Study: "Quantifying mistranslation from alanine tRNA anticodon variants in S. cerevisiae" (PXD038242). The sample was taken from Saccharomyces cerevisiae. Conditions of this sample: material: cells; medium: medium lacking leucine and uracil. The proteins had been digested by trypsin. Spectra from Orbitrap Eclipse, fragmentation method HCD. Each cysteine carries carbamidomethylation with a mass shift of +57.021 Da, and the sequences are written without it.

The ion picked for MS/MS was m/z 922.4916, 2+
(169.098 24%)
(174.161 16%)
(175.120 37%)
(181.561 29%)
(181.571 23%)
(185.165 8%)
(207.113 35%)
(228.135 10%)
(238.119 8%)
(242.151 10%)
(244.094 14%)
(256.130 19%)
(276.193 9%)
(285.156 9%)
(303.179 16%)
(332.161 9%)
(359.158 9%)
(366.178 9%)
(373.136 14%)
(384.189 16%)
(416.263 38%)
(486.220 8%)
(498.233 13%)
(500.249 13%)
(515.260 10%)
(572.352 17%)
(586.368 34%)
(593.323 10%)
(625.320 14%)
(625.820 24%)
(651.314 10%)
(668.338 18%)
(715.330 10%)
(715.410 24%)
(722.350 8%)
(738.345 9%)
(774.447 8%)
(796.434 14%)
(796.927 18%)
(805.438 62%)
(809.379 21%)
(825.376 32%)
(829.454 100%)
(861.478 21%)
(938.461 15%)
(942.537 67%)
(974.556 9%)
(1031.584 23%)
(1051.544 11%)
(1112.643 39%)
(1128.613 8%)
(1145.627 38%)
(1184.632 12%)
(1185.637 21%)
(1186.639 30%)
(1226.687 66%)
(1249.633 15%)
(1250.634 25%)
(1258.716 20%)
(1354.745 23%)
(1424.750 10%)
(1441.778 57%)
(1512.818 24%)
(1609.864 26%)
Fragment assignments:
* 169.098 = int PA
* 175.120 = y1
* 207.113 = a2
* 228.135 = int IN
* 238.119 = int PAS-H2O
* 242.151 = int LQ
* 244.094 = int NE
* 256.130 = int PAS
* 285.156 = int NK[Acetyl]
* 303.179 = y2
* 332.161 = b3
* 384.189 = int PASQ
* 416.263 = y3
* 498.233 = int PASQN
* 500.249 = int SQNK[Acetyl]
* 586.368 = y5
* 668.338 = int PASQNK[Acetyl]
* 715.410 = y6
* 796.434 = y14-H2O²⁺
* 796.927 = y14-NH3²⁺
* 805.438 = y14²⁺
* 829.454 = y7
* 942.537 = y8
* 1112.643 = y9
* 1226.687 = y10
* 1354.745 = y11
* 1424.750 = y12-NH3
* 1441.778 = y12
* 1512.818 = y13
* 1609.864 = y14
Assignment: SFPASQNK[Acetyl]INEGILQR [high, 99%]
Modified residues: acetylation on K8
Mass error: +5.3 ppm
Matched intensity: 61%
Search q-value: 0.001
Termini: one end was not made by the enzyme
Order taken from the database: S1-F2, G12-I13